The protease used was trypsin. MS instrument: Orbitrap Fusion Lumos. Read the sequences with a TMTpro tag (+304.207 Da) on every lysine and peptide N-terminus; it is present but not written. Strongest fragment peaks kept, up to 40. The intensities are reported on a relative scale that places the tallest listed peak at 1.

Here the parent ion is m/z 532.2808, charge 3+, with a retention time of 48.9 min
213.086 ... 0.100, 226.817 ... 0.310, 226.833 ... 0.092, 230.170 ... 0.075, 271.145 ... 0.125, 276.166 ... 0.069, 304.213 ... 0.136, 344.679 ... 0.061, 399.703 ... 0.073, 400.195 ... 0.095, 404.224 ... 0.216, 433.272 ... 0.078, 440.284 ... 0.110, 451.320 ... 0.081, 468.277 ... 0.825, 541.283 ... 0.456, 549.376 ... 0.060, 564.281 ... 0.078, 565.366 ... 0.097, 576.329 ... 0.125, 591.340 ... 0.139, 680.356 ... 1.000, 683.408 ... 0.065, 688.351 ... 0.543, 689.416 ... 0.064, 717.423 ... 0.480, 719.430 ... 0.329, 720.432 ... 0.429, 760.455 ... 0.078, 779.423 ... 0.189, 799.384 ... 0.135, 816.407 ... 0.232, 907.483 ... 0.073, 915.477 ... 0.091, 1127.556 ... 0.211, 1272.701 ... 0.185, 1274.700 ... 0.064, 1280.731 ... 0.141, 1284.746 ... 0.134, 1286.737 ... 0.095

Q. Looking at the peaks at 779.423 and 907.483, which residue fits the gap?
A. For a gap of 128.060, the match is glutamine (Q), with residue mass 128.059.

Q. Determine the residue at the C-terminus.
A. Arginine (R).

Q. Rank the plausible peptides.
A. YPDVQFHQTR (prob. 99%)

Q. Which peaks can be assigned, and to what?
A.
213.086 int(PD)
271.145 y4²⁺
276.166 y2
344.679 y5²⁺
399.703 y6-H2O²⁺
400.195 y6-NH3²⁺
404.224 y3
440.284 a1
468.277 b1
541.283 y4
564.281 y9²⁺
680.356 b3
688.351 y5
779.423 b4
799.384 y6-NH3
816.407 y6
907.483 b5
915.477 y7
1127.556 y9